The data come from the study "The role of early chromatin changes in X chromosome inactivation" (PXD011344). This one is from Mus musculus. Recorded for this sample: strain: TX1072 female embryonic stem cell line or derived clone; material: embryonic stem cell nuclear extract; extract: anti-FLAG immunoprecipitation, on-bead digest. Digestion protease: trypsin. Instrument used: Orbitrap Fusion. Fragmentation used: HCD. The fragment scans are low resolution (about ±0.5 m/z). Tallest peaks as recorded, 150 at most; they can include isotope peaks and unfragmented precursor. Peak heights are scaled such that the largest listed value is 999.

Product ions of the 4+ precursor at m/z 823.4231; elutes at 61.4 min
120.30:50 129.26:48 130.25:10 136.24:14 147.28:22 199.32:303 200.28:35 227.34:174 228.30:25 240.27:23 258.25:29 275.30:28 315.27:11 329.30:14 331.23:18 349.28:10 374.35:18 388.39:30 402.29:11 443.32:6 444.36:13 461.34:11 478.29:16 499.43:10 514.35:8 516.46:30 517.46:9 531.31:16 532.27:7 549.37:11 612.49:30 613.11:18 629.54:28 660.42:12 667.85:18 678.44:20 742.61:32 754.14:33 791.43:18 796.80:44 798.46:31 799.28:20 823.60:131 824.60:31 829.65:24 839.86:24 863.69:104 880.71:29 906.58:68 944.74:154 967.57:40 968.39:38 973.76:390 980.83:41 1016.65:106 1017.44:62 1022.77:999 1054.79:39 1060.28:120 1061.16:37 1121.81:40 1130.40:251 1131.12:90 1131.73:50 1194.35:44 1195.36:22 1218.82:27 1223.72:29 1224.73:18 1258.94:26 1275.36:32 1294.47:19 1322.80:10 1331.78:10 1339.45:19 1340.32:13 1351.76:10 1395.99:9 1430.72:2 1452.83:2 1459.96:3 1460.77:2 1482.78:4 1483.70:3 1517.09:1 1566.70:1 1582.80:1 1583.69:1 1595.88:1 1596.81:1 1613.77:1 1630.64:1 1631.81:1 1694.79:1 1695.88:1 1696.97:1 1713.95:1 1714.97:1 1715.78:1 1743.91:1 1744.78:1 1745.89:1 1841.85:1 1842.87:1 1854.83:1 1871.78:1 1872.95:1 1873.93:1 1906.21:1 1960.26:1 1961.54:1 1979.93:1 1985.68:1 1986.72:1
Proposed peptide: LLFSNEAEKPTTNSYLMQHQESIIQLQK
Confidence in the match: secure
Modifications: none; Elemental formula: C145H232N38O47S; Theoretical neutral mass: 3289.6653 Da; Precursor mass error: -0.6 ppm; Cleavages seen: 15 of 27; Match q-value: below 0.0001; Observed mass: 3289.663 Da
Labelled peaks: {"199.32": "a2", "1130.40": "y19^2", "227.34": "b2", "1060.28": "y27^3", "1016.65": "y26-NH3^3 or y26-H2O^3", "120.30": "F immonium", "1194.35": "y20^2", "980.83": "y16^2", "742.61": "y6", "1275.36": "b22^2", "798.46": "y13^2", "388.39": "y3", "516.46": "y4", "1223.72": "y10", "258.25": "y2-NH3", "629.54": "y5", "275.30": "y2", "1258.94": "y21^2", "829.65": "y7", "147.28": "y1", "1224.73": "y10 isotope", "517.46": "y4 isotope"}